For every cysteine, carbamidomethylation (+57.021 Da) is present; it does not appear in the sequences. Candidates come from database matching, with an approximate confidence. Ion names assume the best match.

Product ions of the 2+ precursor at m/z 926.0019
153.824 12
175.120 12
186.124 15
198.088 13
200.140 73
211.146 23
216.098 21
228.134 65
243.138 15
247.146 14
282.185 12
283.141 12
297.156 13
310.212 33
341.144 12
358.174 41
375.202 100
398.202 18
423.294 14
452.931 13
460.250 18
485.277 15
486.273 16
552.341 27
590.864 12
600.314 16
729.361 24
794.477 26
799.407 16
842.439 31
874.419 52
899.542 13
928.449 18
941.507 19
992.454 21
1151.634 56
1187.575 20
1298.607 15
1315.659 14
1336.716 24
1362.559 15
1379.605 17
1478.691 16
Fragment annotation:
y4	358.174
y5 +K	486.273
y6 +N	600.314
y7 +E	729.361
y8 +I	842.439
y9 +V	941.507
y11 +PI	1151.634
y13 +GQ	1336.716
y4-NH3	341.144
b3-H2O	297.156
int GQP	283.141
int PIV	310.212
int IENK	485.277
int PIVIE	552.341
Peptide candidates: {"VSQSLGQPIVIENKPGAN": 0.90}
Modifications: none; Theoretical neutral mass: 1849.9898 Da; Intensity explained: 33%; Protein: Extra-cytoplasmic Solute Receptor (bug, Q1LGY3); Location: 78-95; Protein's organism: Cupriavidus metallidurans; Residues whose order the peaks leave open: V1-L5, G6-Q7, P8-I9, P15-N18

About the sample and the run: The sample comes from Cupriavidus metallidurans CH34. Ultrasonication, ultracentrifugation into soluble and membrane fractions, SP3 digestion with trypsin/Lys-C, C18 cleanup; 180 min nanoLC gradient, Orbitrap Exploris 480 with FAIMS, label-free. Conditions of this sample: medium: Tris-buffered mineral salt medium with sodium gluconate. The sample was digested using trypsin. Instrument used: Orbitrap Exploris 480. Fragmentation used: HCD.